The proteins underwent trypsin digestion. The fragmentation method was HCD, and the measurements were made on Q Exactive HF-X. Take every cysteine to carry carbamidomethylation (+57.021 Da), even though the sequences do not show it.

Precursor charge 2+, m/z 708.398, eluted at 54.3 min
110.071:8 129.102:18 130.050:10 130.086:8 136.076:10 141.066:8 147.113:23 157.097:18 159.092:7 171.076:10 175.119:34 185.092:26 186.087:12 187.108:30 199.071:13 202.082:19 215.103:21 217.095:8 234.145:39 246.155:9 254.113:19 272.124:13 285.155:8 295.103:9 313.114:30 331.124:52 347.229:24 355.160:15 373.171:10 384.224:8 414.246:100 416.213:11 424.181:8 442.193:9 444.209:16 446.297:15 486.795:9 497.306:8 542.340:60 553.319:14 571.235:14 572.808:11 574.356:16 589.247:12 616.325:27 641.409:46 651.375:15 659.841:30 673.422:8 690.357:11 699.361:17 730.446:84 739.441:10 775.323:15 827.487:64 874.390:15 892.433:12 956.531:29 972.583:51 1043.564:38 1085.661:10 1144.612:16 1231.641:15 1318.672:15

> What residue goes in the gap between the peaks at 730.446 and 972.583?
The two peaks differ by 242.137; this matches lysine (K) with a diglycine remnant of ubiquitin, residue mass 242.138.

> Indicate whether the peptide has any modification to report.
Yes, list acetylation on the N-terminus and a diglycine remnant of ubiquitin on K5.

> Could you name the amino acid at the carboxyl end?
Lysine [K].

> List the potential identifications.
[Acetyl]-SSNIK[GG]GVQVLSK, 0.99

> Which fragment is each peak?
y1-H2O	129.102
b1	130.050
y1-NH3	130.086
y1	147.113
b2-H2O	199.071
y2	234.145
GVQ internal	285.155
b3-H2O	313.114
b3	331.124
y3	347.229
GVQV internal	384.224
a4	416.213
b4	444.209
y4	446.297
y8++	486.795
y5	574.356
y6	673.422
y7	730.446
y8	972.583
y9	1085.661

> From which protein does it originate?
malate synthase (A0A0F7SWV3), residues 274 to 285; number of other genes with the same peptide: 1.

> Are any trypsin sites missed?
No, none.

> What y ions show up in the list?
y1, y2, y3, y4, y5, y6, y7, y8 and y9.

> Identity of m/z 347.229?
The ion y3 gives the peak at m/z 347.229; it corresponds to the last 3 residues (LSK), charge 1+.